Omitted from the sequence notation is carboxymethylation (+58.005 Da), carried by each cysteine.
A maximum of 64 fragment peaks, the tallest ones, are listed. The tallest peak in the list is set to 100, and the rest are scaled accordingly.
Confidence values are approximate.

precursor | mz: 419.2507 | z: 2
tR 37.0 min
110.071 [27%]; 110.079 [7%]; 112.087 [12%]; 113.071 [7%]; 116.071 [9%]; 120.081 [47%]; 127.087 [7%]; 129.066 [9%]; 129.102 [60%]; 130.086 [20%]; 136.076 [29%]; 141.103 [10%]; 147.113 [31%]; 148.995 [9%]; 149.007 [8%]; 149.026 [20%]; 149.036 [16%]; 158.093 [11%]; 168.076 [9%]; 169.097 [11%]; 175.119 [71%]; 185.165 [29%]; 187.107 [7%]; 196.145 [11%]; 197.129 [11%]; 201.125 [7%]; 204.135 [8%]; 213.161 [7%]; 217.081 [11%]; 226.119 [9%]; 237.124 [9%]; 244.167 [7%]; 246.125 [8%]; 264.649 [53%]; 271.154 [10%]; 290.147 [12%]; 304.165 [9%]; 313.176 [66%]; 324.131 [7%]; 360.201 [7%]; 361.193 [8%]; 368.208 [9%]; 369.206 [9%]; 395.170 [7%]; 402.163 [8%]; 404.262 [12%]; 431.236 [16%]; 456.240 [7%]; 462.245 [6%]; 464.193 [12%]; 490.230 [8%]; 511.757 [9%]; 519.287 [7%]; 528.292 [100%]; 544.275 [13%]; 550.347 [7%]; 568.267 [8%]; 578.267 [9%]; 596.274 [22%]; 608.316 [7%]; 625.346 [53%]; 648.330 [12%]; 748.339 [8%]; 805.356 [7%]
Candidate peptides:
1. LVPPAQGR (prob. 0.99)
PTMs: none
Elemental formula: C37H64N12O10
Matched intensity: 40%
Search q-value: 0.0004
From protein: E3 ubiquitin-protein ligase TRIM9 (TRIM9, Q9C026)
Location: 209-216
Organism: Homo sapiens
Identified fragments: [(112.087, "immonium R-NH3"), (158.093, "y1-NH3"), (175.119, "y1"), (185.165, "a2"), (213.161, "b2"), (264.649, "y5++"), (313.176, "y6++"), (360.201, "y3"), (431.236, "y4"), (528.292, "y5"), (608.316, "y6-NH3"), (625.346, "y6")]

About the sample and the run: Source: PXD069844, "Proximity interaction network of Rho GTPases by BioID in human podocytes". Sampled organism(s): Homo sapiens. Experimental condition: material: immortalized podocytes, streptavidin pulldown; treatment: BioID bait Cdc42; genotype: wild type. The peptides result from digestion with trypsin. Acquired on Orbitrap Fusion.